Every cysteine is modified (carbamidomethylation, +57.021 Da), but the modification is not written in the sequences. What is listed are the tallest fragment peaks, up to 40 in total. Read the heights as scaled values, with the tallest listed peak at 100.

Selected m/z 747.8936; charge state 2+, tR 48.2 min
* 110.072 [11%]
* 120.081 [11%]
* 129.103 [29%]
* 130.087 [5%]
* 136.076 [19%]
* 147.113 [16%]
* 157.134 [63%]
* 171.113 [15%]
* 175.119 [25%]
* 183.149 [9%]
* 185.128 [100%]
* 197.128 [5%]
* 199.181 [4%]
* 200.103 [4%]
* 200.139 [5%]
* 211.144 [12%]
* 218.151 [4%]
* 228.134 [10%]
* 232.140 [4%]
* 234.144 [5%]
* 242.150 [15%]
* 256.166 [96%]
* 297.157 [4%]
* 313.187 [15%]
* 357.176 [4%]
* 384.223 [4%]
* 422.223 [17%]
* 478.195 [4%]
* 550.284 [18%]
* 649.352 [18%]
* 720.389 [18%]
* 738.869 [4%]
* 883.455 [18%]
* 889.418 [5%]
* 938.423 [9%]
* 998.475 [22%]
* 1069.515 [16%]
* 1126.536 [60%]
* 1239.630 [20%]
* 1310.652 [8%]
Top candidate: ALALGADYAVQSTSK, probability 0.99
Modified residues: none; Molecular formula: C65H107N17O23; Calculated mass: 1493.7726 Da; Explained intensity: 84%; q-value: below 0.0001; From protein: Cys/Met metabolism PLP-dependent enzyme (MXAN_1955, Q1DAY0); Position in protein: 192-206; Protein's organism: Myxococcus xanthus; Measured neutral mass: 1493.773 Da
Peak assignments: 129.103 = y1-H2O | 130.087 = y1-NH3 | 136.076 = Imm-Y | 147.113 = y1 | 157.134 = a2 | 171.113 = int LG | 185.128 = b2 | 200.139 = int VQ-CO | 228.134 = int VQ | 234.144 = y2 | 242.150 = int ALG | 256.166 = b3 | 313.187 = int ALGA | 357.176 = int LGAD | 422.223 = y4 | 550.284 = y5 | 649.352 = y6 | 720.389 = y7 | 883.455 = y8 | 998.475 = y9 | 1069.515 = y10 | 1126.536 = y11 | 1239.630 = y12 | 1310.652 = y13

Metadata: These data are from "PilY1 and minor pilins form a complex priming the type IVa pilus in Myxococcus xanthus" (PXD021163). Material from Myxococcus xanthus DK 1622 was analysed. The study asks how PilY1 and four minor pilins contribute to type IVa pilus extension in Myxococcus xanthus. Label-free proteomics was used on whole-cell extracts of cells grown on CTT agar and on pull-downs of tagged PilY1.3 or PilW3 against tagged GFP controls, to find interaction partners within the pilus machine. Sample conditions: strain: DK1622 derivative. Peptides were produced with trypsin as the protease. The instrument was Q Exactive.